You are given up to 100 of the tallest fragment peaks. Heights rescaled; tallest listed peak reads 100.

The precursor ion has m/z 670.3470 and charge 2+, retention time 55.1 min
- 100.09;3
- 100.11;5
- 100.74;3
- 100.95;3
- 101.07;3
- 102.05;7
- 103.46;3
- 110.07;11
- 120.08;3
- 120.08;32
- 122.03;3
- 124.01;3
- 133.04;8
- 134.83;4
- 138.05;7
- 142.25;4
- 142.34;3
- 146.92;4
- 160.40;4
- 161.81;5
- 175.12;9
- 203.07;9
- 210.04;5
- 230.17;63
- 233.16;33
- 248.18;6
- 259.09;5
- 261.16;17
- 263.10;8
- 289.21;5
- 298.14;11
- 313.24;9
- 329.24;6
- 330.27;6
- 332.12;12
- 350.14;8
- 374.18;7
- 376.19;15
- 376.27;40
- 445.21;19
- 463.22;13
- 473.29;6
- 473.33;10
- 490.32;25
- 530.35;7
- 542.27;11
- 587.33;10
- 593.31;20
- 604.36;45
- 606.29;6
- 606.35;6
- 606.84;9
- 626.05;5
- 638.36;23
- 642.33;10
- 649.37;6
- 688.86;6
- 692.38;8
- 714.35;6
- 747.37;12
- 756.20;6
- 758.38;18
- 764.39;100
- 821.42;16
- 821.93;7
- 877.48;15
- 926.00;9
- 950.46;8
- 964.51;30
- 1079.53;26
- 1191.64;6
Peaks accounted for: {"y(1) +K(+229.16)": 376.27, "y(2) +N": 490.32, "y(3) +N": 604.36, "y(4) +C(+57.02)": 764.39, "y(5) +I": 877.48, "y(6) +S": 964.51, "y(7) +D": 1079.53, "b(2) +LF": 261.16, "b(3) +D": 376.19, "b(4) +S": 463.22, "y(2)-NH3": 473.29, "y(3)-NH3": 587.33, "y(4)-NH3": 747.37, "y(4)-NH3 2+": 374.18, "b(4)-H2O": 445.21, "a(2)": 233.16, "internal-DS": 203.07, "internal-FD": 263.10, "internal-FDS-H2O": 332.12, "internal-FDS": 350.14, "imm. F": 120.08, "imm. C(cam)": 133.04, "cleaved tag": 230.17}
Sequence: LFDSIC(+57.02)NNK(+229.16) (prob. 99%)
Mods: carbamidomethylation on C6 and a TMT 6/10/11-plex tag on K9
Calculated mass: 1338.6805 Da
Explained intensity: 62%
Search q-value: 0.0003
Measured neutral mass: 1338.679 Da
Residues whose order the peaks leave open: L1-F2

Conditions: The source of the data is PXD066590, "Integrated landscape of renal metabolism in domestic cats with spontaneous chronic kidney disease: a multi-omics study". Organism(s): Felis catus. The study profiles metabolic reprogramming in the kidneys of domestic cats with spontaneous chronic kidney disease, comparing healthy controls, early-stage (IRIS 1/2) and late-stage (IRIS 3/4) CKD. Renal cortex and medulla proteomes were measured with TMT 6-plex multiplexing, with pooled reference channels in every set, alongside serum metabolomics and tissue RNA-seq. Tissue bead-beaten in RIPA, spiked with beta-lactoglobulin, reduced, alkylated, acetone precipitated, trypsin/Lys-C digested, TMT 6-plex labelled, pooled, RP and SCX cleaned; nanoLC-MS/MS on Orbitrap Fusion Lumos, three injections per TMT set. Sample conditions: material: kidney cortex. Protease: trypsin. MS instrument: Orbitrap Fusion Lumos.